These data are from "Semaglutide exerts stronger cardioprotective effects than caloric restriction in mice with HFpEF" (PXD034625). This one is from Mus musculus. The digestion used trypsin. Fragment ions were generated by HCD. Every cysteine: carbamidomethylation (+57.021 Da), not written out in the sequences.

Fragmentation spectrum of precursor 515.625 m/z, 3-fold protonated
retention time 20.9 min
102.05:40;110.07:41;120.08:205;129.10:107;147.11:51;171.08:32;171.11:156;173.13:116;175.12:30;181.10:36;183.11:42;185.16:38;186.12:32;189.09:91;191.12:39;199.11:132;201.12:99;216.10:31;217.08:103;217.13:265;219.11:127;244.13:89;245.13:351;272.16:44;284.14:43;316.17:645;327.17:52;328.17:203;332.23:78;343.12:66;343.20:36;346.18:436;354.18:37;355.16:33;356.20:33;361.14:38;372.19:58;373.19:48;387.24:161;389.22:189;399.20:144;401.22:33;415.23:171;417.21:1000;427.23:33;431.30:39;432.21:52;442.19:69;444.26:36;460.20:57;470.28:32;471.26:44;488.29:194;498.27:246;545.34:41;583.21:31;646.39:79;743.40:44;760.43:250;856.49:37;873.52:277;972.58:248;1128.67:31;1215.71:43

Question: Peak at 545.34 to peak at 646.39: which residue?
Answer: Peak-to-peak difference 101.05; matches threonine (T), residue mass 101.05.

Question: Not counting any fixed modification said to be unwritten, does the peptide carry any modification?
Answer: None to report.

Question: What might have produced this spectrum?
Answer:
1) ISESGVVINTNVGKK, 0.99

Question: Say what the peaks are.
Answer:
147.11  y1
332.23  y3
431.30  y4
545.34  y5
646.39  y6
760.43  y7
873.52  y8
972.58  y9
1128.67  y11
1215.71  y12
201.12  b2
129.10  y1-H2O
743.40  y7-NH3
856.49  y8-NH3
183.11  b2-H2O
173.13  a2
102.05  imm. E

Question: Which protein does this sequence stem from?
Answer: Carboxylesterase 1C (Ces1c, P23953), residues 244 to 258.

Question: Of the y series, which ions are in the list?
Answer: y1, y3, y4, y5, y6, y7, y8, y9, y11 and y12.

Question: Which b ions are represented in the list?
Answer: b2.